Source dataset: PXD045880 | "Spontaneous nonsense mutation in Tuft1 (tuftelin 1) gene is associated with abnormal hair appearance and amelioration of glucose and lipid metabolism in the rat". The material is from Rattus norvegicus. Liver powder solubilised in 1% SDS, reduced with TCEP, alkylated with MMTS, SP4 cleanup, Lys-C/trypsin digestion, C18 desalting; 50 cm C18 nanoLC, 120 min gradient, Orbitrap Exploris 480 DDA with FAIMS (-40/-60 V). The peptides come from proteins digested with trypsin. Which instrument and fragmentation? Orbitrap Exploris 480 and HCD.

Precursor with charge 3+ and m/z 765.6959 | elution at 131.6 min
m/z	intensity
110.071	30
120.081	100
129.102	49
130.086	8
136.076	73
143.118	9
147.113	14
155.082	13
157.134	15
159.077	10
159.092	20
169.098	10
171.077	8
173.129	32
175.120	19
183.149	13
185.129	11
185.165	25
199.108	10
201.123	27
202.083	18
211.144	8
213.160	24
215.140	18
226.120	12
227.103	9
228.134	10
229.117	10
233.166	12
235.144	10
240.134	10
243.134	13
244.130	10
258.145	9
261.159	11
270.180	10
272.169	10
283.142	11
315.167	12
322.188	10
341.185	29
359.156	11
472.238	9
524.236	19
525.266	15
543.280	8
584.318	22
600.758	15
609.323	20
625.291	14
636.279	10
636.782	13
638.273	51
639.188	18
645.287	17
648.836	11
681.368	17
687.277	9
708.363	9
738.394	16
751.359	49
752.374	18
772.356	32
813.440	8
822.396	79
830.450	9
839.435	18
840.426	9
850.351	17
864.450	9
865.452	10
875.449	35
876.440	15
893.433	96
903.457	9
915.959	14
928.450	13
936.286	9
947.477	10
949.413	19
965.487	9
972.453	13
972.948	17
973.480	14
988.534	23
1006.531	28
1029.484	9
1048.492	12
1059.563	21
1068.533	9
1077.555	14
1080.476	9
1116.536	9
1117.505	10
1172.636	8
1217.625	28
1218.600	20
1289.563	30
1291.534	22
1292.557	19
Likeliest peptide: DKAPGQLEC[Methylthio]ETAIAALNSC[Methylthio]LR (99%)
PTMs: methylthio (MMTS) blocking on C9 and methylthio (MMTS) blocking on C19
Molecular formula: C93H159N27O32S4
Mass error: +5.7 ppm
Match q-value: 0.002
Measured neutral mass: 2294.066 Da
Identified fragments: y1 (175.120); b2-18 (226.120); b2-17 (227.103); b2 (244.130); int PGQ (283.142); b3 (315.167); y4 (524.236); int PGQLE (525.266); b11-18^2+ (600.758); b12-18^2+ (636.279); b12-18^2+ 13C (636.782); y5 (638.273); b12^2+ (645.287); y6 (751.359); y7 (822.396); b8 (839.435); y8 (893.433); y9 (1006.531); y10-18 (1059.563); y10 (1077.555); b12 (1289.563)